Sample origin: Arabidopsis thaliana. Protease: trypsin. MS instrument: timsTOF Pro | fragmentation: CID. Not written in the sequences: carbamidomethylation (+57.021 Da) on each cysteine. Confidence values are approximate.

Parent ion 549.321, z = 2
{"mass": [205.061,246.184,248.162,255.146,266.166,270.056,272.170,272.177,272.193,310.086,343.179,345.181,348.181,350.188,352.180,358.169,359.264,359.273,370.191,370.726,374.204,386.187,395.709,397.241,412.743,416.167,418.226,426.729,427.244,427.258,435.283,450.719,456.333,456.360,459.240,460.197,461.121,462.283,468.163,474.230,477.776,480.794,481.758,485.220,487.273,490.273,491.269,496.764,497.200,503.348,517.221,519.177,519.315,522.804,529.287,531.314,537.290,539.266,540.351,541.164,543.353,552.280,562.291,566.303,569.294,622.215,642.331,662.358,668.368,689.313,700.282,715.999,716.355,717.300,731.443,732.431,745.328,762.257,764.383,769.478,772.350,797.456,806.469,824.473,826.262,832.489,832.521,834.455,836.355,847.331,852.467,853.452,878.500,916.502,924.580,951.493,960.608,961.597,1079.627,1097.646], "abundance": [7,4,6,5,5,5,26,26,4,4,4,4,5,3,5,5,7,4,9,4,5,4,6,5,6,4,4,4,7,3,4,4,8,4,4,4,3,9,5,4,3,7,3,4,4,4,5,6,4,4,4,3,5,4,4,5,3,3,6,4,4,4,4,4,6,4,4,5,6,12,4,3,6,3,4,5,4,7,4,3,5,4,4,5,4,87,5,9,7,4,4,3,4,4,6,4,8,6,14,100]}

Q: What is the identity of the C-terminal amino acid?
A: Lysine [K].

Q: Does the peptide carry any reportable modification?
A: No, none.

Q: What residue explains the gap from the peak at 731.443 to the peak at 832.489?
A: That is a gap of 101.046, so it matches threonine (T) (residue mass 101.048).

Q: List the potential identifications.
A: {"HKTSTSPIVK": 0.98}

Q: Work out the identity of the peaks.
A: y2 (246.184); y3 (359.264); y5 (543.353); y5 2+ (272.177); y7 (731.443); y8 (832.489); y9 2+ (480.794); b2 (266.166); b6 (642.331); b7 2+ (370.191); b8 (852.467); b8 2+ (426.729); b3-NH3 (350.188); b5-H2O (537.290); b8-H2O (834.455); b8-NH3 2+ (418.226); a8 (824.473); parent (1097.646)

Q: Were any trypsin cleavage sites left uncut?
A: Cleavage was missed after K2, for a total of 1.